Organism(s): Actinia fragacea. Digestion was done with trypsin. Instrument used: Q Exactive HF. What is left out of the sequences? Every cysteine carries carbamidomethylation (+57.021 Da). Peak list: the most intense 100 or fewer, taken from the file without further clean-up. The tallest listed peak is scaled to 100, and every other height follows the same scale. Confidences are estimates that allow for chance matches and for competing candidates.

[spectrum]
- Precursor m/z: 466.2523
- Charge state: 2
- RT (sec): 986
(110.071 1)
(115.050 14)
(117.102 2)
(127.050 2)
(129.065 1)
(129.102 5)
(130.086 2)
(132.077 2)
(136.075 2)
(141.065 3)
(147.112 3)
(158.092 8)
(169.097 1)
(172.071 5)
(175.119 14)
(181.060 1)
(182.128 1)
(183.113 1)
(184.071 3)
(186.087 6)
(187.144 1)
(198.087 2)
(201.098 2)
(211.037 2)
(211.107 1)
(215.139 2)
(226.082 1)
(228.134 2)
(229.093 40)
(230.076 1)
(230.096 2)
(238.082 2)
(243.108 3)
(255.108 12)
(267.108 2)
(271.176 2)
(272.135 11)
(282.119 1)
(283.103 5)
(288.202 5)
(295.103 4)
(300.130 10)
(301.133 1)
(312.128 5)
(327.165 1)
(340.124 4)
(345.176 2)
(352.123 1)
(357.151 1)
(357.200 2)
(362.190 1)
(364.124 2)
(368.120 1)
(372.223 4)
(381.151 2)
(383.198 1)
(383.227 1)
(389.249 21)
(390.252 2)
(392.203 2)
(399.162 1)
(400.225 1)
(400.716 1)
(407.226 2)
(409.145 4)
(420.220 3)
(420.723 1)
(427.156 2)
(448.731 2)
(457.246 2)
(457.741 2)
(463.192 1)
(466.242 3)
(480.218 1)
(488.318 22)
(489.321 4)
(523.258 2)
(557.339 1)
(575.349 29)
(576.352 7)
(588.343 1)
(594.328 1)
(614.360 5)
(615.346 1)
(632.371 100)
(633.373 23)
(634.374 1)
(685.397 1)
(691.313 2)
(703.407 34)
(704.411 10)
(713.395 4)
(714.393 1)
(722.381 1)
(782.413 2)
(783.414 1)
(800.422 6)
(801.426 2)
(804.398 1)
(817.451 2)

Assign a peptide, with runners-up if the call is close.
GGNAGSVTLR
Confidence: 0.99

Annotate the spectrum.
* 175.119 = y1
* 288.202 = y2
* 389.249 = y3
* 488.318 = y4
* 575.349 = y5
* 632.371 = y6
* 703.407 = y7
* 817.451 = y8
* 115.050 = b2
* 229.093 = b3
* 300.130 = b4
* 357.151 = b5
* 158.092 = y1-17
* 271.176 = y2-17
* 372.223 = y3-17
* 557.339 = y5-18
* 614.360 = y6-18
* 615.346 = y6-17
* 685.397 = y7-18
* 800.422 = y8-17
* 400.225 = y8-18(2+)
* 400.716 = y8-17(2+)
* 282.119 = b4-18
* 283.103 = b4-17
* 340.124 = b5-17
* 427.156 = b6-17
* 201.098 = a3
* 272.135 = a4
* 457.246 = prec-18(2+)
* 457.741 = prec-17(2+)
* 129.065 = AG internal
* 172.071 = GN internal
* 186.087 = NA internal
* 187.144 = TL-28 internal
* 215.139 = TL internal
* 243.108 = GNA internal
* 345.176 = GSVT internal
* 230.096 = b3+i
* 301.133 = b4+i
* 390.252 = y3+i
* 489.321 = y4+i
* 576.352 = y5+i
* 633.373 = y6+i
* 634.374 = y6+2i
* 704.411 = y7+i
* 801.426 = y8-17+i

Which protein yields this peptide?
Uncharacterized protein LOC116296688 (LOC116296688, A0A6P8HZ90, Actinia tenebrosa), residues 289 to 298; the same sequence is also encoded elsewhere (other genes: 1).

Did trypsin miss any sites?
Missed sites: 0.

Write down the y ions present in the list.
y1, y2, y3, y4, y5, y6, y7 and y8.